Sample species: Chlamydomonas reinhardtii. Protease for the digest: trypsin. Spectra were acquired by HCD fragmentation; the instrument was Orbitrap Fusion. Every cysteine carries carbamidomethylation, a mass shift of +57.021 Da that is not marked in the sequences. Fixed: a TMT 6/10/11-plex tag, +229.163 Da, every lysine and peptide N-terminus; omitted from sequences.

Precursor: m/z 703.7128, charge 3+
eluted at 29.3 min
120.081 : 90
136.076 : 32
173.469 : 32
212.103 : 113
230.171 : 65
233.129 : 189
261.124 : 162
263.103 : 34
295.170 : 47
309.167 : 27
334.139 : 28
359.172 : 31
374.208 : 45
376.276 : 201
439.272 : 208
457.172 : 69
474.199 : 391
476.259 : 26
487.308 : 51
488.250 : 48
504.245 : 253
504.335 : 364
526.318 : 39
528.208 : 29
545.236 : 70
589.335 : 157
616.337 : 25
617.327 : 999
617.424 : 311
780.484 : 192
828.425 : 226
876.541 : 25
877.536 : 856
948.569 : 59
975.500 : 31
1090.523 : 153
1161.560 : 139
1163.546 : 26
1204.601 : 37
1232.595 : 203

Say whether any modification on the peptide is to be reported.
No, none to report.

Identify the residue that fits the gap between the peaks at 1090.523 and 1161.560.
The gap equals 71.037 and corresponds to alanine (A), which has a residue mass of 71.037.

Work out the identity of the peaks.
617.327 (b3), 877.536 (y5), 474.199 (int PNFD), 504.335 (y2), 617.424 (y3), 504.245 (b2), 828.425 (b5), 439.272 (y5(2+)), 1232.595 (b9), 376.276 (y1), 780.484 (y4), 233.129 (int PY-28), 261.124 (int PY), 589.335 (a3), 1090.523 (b7), 1161.560 (b8), 212.103 (int PN), 120.081 (immonium F), 545.236 (int PNFDA), 230.171 (intact tag), 948.569 (y6), 487.308 (y2-17), 374.208 (int PYL), 1204.601 (a9), 263.103 (int FD), 136.076 (immonium Y), 975.500 (b6), 359.172 (int PNF), 334.139 (int FDA)

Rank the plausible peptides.
1) NCIPNFDAAPYLQK (prob. 99%)

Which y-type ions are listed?
y1, y2, y3, y4, y5 and y6.

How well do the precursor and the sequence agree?
Against the calculated m/z of 703.7116, the error is +1.7 ppm.

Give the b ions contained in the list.
b2, b3, b5, b6, b7, b8 and b9.

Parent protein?
Uncharacterized protein (CHLRE_12g554100v5, A0A2K3D5Y3), residues 86 to 99.